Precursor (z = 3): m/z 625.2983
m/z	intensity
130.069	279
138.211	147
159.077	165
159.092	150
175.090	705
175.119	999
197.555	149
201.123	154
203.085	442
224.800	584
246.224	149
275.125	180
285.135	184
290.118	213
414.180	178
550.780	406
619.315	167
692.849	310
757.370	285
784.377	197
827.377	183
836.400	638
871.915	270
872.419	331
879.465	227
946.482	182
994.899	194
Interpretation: MASAEFHHFEQLRDR
Match confidence: good
Lower-ranked matches: MASAEFHHFEQIRDR (speculative)
These differ only by I and L, which have the same mass.
Calculated mass: 1872.8689 Da
Mass error: +2.2 ppm
Share of listed intensity explained: 73%
Precursor neutral mass: 1872.873 Da
Identified fragments under the best match:
159.077  int AS
175.090  a2
175.119  y1
203.085  b2
275.125  int HH
285.135  int FH
290.118  b3
414.180  int EFH
550.780  y8^2
619.315  y9^2
692.849  y10^2
757.370  y11^2
784.377  y12-17^2
836.400  y13^2
871.915  y14^2
872.419  y14^2 iso1
946.482  y7-17

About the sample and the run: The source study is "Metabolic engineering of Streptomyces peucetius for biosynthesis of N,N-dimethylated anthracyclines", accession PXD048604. Sample origin: Streptomyces peucetius subsp. caesius. The industrial Streptomyces peucetius strain G001 was engineered with aclarubicin and rhodomycin pathway genes and a dnrS deletion to produce N,N-dimethylated anthracyclines. Label-free quantitative proteomics of the engineered strain MAG304, grown in E1 medium and harvested after 2, 3 or 4 days, was used to check whether the P450 DoxA is abundant enough. Digestion enzyme: trypsin. Spectra from Q Exactive HF, fragmentation method HCD.